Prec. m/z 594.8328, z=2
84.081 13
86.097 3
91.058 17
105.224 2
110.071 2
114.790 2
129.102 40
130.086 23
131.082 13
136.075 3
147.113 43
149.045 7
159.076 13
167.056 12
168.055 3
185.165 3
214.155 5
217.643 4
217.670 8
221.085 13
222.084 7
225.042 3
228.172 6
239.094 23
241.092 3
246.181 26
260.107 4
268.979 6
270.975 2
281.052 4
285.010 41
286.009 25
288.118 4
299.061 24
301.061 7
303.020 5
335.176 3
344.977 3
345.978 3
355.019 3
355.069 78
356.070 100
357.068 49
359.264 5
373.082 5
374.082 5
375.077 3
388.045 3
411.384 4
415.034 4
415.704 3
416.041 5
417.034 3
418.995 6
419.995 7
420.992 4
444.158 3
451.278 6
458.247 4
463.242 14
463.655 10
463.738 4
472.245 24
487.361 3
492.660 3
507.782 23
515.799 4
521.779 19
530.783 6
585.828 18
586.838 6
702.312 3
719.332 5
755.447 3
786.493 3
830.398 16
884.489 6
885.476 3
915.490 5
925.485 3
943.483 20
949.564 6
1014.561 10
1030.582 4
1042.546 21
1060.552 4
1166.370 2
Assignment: SAEEREKLVK
How sure: 0.99
PTMs: none
Matched intensity: 38%
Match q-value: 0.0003
Protein match: T-complex protein 1 subunit zeta (Cct6a, P80317)
Protein's organism: Mus musculus
Order not fixed by the main ion series: S1-A2, E4-E6
Labelled peaks: {"K-NH3 immonium": 84.08, "L/I immonium": 86.10, "y1-H2O": 129.10, "y1-NH3": 130.09, "a2": 131.08, "y1": 147.11, "b2": 159.08, "y2-H2O": 228.17, "y2": 246.18, "b3": 288.12, "y3": 359.26, "b7^2+": 415.70, "y7^2+": 451.28, "b8-H2O^2+": 463.24, "b8-NH3^2+": 463.74, "b8^2+": 472.25, "y4": 487.36, "y8^2+": 515.80, "b9^2+": 521.78, "prec-H2O^2+": 585.83, "b6": 702.31, "b7": 830.40, "a8": 915.49, "b8-H2O": 925.49, "b8": 943.48, "a9": 1014.56, "y8": 1030.58, "b9": 1042.55}

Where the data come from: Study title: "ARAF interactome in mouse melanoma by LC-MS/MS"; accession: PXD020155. Sample source (organism): Mus musculus. Experimental condition: strain: NRAS-mutated mouse melanoma cells; material: cultured melanoma cells; medium: HAM F-12 with 10% fetal bovine serum; extract: anti-ARAF immunoprecipitation, on-bead tryptic digest. The digesting enzyme was trypsin. Spectra from Q Exactive HF-X, fragmentation method HCD.